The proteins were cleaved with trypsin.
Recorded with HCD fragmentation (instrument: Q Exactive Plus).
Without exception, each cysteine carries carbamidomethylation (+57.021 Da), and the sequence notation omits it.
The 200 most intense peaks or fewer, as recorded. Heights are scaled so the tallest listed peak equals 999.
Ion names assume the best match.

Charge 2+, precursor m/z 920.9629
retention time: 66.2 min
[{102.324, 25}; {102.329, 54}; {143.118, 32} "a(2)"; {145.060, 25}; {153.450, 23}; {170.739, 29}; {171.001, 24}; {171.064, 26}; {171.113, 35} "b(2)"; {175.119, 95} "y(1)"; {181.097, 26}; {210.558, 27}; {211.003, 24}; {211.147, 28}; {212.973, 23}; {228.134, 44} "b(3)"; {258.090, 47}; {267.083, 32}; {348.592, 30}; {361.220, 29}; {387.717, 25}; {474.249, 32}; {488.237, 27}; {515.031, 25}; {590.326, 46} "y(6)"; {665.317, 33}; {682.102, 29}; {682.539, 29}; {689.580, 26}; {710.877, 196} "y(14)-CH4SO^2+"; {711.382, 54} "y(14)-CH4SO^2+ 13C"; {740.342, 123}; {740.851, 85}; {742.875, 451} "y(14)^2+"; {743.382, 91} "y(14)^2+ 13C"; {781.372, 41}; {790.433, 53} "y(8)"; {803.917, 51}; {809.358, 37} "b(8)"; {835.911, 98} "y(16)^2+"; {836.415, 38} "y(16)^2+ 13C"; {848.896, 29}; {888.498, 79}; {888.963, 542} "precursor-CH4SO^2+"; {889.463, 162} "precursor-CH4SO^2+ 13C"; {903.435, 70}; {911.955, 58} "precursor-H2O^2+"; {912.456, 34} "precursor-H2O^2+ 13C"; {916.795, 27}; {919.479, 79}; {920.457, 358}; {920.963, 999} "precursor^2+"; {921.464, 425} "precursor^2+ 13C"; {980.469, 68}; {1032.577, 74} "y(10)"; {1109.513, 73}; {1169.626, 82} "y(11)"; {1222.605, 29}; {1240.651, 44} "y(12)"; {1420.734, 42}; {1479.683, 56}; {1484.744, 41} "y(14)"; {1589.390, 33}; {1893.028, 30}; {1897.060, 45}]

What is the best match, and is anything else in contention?
AVGEPM(+15.99)AHLESIASSAVR - 99%

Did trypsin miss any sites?
No.

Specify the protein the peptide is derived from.
Pyruvate kinase (AXG93_3016s1250, A0A176WDE5), residues 435 to 452 (other genes whose proteins hold it: 1).

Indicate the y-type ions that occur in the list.
y1, y6, y8, y10, y11, y12, y14 and y16.

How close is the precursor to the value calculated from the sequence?
The error is -2.0 ppm, given a calculated m/z of 920.9647.